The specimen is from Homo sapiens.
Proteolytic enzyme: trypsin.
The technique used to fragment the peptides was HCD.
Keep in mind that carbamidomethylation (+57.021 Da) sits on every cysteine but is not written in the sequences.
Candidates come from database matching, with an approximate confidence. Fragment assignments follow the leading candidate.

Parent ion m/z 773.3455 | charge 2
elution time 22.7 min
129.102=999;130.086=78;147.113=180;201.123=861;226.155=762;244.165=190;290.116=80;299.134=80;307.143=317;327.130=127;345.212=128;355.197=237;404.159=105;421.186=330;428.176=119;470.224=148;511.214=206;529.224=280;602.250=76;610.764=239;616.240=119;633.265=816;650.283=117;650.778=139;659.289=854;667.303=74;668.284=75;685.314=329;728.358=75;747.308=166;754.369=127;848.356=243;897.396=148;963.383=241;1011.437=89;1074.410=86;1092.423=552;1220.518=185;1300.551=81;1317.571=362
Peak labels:
147.113 → y1 +K
307.143 → y2 +C
421.186 → y3 +N
633.265 → y5 +PD
747.308 → y6 +N
848.356 → y7 +T
963.383 → y8 +D
1092.423 → y9 +E
1220.518 → y10 +K
610.764 → y10++
1317.571 → y11 +P
659.289 → y11++
129.102 → y1-H2O
130.086 → y1-NH3
290.116 → y2-NH3
404.159 → y3-NH3
616.240 → y5-NH3
1074.410 → y9-H2O
602.250 → y10-NH3++
1300.551 → y11-NH3
650.283 → y11-H2O++
650.778 → y11-NH3++
201.123 → a2
226.155 → PK internal
327.130 → NPD internal
355.197 → PKE internal
428.176 → DTNP internal
470.224 → PKED internal
685.314 → PKEDTN internal
Top candidate: DIPKEDTNPDNCK
ID confidence: firm
Close rivals: none close
PTMs: only the fixed ones
Elemental formula: C62H100N18O26S
Cleavages seen: 10 of 12
Species: Homo sapiens
Order taken from the database: D1-I2, P9-D10